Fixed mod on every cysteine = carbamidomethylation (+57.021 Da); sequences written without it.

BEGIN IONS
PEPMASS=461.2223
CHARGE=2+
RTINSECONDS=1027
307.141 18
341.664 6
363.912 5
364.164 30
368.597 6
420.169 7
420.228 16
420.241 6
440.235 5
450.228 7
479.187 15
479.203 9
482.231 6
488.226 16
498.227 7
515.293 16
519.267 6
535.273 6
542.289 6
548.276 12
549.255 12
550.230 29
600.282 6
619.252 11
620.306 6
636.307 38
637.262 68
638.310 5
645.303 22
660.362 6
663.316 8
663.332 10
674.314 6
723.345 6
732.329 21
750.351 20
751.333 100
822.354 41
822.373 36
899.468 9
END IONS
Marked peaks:
307.14	y2 +CK
420.23	y3 +L
636.31	y5 +SE
751.33	y6 +D
822.37	y7 +A
Possible sequences:
* VADSELCK | very strong, 99%
Calculated mass: 920.4273 Da
Matched intensity: 32%
Protein: Protein CIP2A (CIP2A, Q8TCG1)
Organism: Homo sapiens
Precursor neutral mass: 920.430 Da
Residues the ladder does not order: S4-E5, C7-K8

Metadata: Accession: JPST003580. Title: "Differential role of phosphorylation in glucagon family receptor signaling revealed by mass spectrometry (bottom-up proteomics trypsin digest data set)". The biological material was derived from Homo sapiens. Recorded for this sample: strain: FreeStyle 293-F; material: cells; treatment: glucagon (1-29); dose: 1 µM; time: 10 min. Digestion enzyme: trypsin.